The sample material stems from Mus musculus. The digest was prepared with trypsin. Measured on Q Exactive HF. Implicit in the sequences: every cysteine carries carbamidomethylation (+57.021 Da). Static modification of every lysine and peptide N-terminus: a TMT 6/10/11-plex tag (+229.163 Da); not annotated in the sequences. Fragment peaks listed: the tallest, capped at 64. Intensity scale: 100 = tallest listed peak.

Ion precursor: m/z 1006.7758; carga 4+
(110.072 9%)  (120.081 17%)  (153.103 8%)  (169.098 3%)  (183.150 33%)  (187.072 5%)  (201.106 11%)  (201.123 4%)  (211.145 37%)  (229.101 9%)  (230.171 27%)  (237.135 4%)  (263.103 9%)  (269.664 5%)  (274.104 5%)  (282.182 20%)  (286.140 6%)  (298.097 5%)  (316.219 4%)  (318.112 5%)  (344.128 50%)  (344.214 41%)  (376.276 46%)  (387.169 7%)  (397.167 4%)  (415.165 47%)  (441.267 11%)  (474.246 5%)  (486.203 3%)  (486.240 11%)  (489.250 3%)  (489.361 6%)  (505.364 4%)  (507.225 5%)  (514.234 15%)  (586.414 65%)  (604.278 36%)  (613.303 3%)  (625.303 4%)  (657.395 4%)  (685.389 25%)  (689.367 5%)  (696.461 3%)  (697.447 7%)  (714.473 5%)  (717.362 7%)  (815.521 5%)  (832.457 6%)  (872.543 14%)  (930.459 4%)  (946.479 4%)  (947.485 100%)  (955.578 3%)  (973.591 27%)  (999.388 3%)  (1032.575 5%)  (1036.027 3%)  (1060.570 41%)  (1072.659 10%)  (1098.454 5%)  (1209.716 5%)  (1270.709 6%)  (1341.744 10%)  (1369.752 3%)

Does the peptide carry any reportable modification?
No, none to report.

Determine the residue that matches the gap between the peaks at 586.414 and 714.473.
A residue mass of 128.059, that of glutamine (Q), matches the observed gap of 128.059.

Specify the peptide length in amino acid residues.
Peptide length = 33 residues.

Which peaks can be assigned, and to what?
y1 at 376.28; y2 at 489.36; y3 at 586.41; y4 at 714.47; y5 at 815.52; y6 at 872.54; y7 at 973.59; y8 at 1072.66; y9 at 1209.72; y10 at 1369.75; y17++ at 1036.03; b1 at 344.21; b2 at 441.27; b4 at 685.39; b5 at 832.46; b6 at 947.49; b7 at 1060.57; b9 at 1270.71; b10 at 1341.74; y4-H2O at 696.46; y4-NH3 at 697.45; y7-H2O at 955.58; b6-NH3 at 930.46; a1 at 316.22; a4 at 657.40; a7 at 1032.58; int. AP at 169.10; int. IP-CO at 183.15; int. DA at 187.07; int. PM-CO at 201.11; int. VT at 201.12; int. IP at 211.15; int. PM at 229.10; int. HV at 237.14; int. FD at 263.10; int. GES at 274.10; int. PLA at 282.18; int. DAV at 286.14; int. CH at 298.10; int. MDA at 318.11; int. PMD at 344.13; int. CHV at 397.17; int. APMD at 415.17; int. PPFF at 489.25; int. PFFD at 507.23; int. PMDAV at 514.23; int. PPFFD at 604.28; int. PMDAVV at 613.30; int. PLAPMD at 625.30; int. PPFFDI at 717.36; H immonium at 110.07; F immonium at 120.08; tag ion at 230.17

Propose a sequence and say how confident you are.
{"NPPFFDIPLAPMDAVVGESADLECHVTGTQPIK": "99%"}

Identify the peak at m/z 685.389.
The identity of the m/z 685.389 peak is b4: the first 4 residues (NPPF), charge 1+.

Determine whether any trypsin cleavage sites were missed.
None were missed.